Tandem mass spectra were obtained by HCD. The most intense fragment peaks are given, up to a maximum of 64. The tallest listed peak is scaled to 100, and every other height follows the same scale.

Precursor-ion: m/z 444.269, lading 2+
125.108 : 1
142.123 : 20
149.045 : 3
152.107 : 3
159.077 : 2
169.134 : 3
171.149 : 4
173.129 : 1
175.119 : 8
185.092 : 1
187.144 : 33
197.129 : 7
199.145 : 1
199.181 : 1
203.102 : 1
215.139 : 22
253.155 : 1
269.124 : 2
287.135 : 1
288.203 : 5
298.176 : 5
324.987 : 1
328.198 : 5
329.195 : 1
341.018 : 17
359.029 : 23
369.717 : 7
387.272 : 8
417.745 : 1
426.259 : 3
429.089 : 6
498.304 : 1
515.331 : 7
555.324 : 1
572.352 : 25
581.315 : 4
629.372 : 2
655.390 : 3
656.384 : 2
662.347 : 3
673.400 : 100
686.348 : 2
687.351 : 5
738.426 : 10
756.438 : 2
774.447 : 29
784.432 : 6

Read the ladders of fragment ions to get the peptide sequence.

Converting the precursor at m/z 444.269 (2+) to neutral mass gives 886.523 Da.

The y series is read from the C-terminus and starts from water plus a proton (19.018):
y1 175.119: +156.101 = R
y2 288.203: +113.084 = L/I
y3 387.272: +99.069 = V
y4 515.331: +128.059 = Q
y5 572.352: +57.021 = G
y6 673.400: +101.048 = T
y7 774.447: +101.047 = T
Step from the final y ion to the whole peptide (MH+): 113.08 = L/I

The peptide that matches is ITTGQVLR, with a calculated mass of 886.524 Da. The ladders do not distinguish L from I.

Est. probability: 0.99
Fragment ions: int(TG) 159.077, y1+ 175.119, int(TT-H2O) 185.092, a2+ 187.144, b2-H2O+ 197.129, int(TT) 203.102, b2+ 215.139, int(TGQ-H2O) 269.124, int(TGQ) 287.135, y2+ 288.203, b3-H2O+ 298.176, y6-H2O++ 328.198, y3+ 387.272, y4-NH3+ 498.304, y4+ 515.331, y5-NH3+ 555.324, y5+ 572.352, y6-H2O+ 655.390, y6+ 673.400, y7-H2O+ 756.438, y7+ 774.447